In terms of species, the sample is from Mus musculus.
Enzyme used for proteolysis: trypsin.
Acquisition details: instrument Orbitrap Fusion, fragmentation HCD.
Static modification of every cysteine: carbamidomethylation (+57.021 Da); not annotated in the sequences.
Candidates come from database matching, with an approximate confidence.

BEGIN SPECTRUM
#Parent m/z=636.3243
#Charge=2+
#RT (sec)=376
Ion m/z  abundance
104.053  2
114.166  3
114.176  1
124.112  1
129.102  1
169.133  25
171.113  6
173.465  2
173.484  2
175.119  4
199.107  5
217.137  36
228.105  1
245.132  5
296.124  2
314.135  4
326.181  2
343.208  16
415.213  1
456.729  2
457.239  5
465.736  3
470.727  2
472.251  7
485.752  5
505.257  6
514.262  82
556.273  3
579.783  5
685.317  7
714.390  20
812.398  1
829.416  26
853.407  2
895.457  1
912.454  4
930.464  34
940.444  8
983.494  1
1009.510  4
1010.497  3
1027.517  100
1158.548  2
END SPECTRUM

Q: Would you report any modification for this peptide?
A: Yes, specifically a diglycine remnant of ubiquitin on K6.

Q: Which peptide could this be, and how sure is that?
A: IMPTDK(+114.04)EPAR, probability 99%

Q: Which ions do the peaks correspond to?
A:
ion	m/z
y_8	1027.517
y_8²⁺	514.262
a_2	217.137
y_7	930.464
y_6	829.416
y_5	714.390
y_3	343.208
internal-PTDK(+114.04)E	685.317
y_4	472.251
internal-PT-CO	171.113
y_8-H2O²⁺	505.257
y_9²⁺	579.783
internal-PT	199.107
b_2	245.132
y_1	175.119
y_7-H2O	912.454
y_8-H2O	1009.510
internal-PTD	314.135
y_7²⁺	465.736
y_8-NH3	1010.497
internal-PTDK(+114.04)	556.273
y_7-H2O²⁺	456.729
y_9	1158.548
imm(M)	104.053
internal-PTD-H2O	296.124
y_3-NH3	326.181
y_6²⁺	415.213